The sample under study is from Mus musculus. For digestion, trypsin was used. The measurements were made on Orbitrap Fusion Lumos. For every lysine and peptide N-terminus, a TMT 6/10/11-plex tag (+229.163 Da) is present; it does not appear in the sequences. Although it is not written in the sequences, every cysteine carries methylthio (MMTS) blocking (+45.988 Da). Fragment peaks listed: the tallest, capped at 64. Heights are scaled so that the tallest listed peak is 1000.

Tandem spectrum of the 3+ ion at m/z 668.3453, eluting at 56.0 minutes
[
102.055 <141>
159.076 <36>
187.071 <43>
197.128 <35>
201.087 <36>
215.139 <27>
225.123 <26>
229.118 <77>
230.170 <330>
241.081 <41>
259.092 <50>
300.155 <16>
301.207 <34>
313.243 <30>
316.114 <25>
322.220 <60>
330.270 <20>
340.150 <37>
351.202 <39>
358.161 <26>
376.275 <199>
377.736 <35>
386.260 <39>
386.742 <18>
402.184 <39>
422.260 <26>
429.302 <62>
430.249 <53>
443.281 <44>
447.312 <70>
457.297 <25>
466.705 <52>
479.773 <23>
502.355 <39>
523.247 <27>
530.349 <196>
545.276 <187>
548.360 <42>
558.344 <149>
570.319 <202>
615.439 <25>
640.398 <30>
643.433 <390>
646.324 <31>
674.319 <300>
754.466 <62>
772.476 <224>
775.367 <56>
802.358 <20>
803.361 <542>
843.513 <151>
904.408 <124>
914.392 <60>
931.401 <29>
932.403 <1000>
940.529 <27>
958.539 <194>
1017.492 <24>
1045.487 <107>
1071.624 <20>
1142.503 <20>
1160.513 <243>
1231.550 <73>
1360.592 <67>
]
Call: AEDEEEIN[Ammonia-loss]AELTAK
Posterior probability: 0.75
Neutral mass: 2002.014 Da
Peak identities: y1 (376.275); y2 (447.312); y3 (548.360); y7 (958.539); y7^2+ (479.773); y8 (1071.624); b1 (301.207); b2 (430.249); b3 (545.276); b4 (674.319); b5 (803.361); b6 (932.403); b7 (1045.487); b8 (1142.503); y2-H2O (429.302); y3-H2O (530.349); y4-H2O (643.433); y4-H2O^2+ (322.220); y5-H2O (772.476); y5-H2O^2+ (386.742); y6-H2O (843.513); y6-H2O^2+ (422.260); y7-H2O (940.529); b6-H2O (914.392); a4 (646.324); a5 (775.367); a6 (904.408); a7 (1017.492); internal-LT-H2O (197.128); internal-AE (201.087); internal-LT (215.139); internal-EE-H2O (241.081); internal-EE (259.092); internal-EIN[Ammonia-loss] (340.150); imm(E) (102.055); tag ion (230.170)